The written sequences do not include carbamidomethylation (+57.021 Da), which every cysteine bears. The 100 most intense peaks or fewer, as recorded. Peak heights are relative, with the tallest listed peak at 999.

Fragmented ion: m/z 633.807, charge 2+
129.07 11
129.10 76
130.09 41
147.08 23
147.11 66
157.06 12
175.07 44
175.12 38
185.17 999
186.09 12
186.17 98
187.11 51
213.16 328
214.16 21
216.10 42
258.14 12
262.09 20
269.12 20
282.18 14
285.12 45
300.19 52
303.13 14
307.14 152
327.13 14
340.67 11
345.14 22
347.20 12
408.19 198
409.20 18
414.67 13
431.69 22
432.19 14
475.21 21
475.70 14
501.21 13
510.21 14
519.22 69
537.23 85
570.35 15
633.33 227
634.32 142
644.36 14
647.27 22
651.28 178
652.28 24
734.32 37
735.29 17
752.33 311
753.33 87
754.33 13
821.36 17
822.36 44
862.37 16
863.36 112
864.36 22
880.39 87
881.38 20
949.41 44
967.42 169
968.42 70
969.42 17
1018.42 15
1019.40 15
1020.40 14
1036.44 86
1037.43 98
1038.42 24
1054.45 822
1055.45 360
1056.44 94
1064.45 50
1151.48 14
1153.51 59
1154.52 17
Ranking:
  LVSSQTNETCK (0.99)
Molecular formula: C50H87N15O21S | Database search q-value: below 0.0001 | Precursor neutral mass: 1265.599 Da | Residues the ladder does not order: none
Peak labels: 129.10 y1-H2O, 130.09 y1-NH3, 147.08 internal-SS-CO, 147.11 y1, 157.06 internal-SS-H2O, 175.07 internal-SS, 185.17 a2, 186.17 a2+i, 187.11 internal-VS, 213.16 b2, 214.16 b2+i, 216.10 internal-SQ, 262.09 internal-TC, 282.18 b3-H2O, 285.12 internal-SSQ-H2O, 300.19 b3, 303.13 internal-SSQ, 307.14 y2, 345.14 internal-TNE, 408.19 y3, 409.20 y3+i, 431.69 y7-H2O²⁺, 432.19 y7-H2O²⁺+i, 475.21 y8-H2O²⁺, 475.70 y8-NH3²⁺, 519.22 y4-H2O, 537.23 y4, 651.28 y5, 652.28 y5+i, 734.32 y6-H2O, 735.29 y6-NH3, 752.33 y6, 753.33 y6+i, 754.33 y6+2i, 862.37 y7-H2O, 863.36 y7-NH3, 864.36 y7-NH3+i, 880.39 y7, 949.41 y8-H2O, 967.42 y8, 968.42 y8+i, 969.42 y8+2i, 1036.44 y9-H2O, 1037.43 y9-NH3, 1054.45 y9, 1055.45 y9+i, 1153.51 y10

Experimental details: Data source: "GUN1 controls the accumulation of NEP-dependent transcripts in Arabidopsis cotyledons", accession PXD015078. Species sampled: Arabidopsis thaliana. Sample details: strain: Col-0; genotype: wild type; material: seedlings (cotyledons); treatment: none (no lincomycin); time: 6 days after sowing; extract: soluble protein fraction. The enzyme used for digestion was trypsin. For these measurements the instrument was Q Exactive.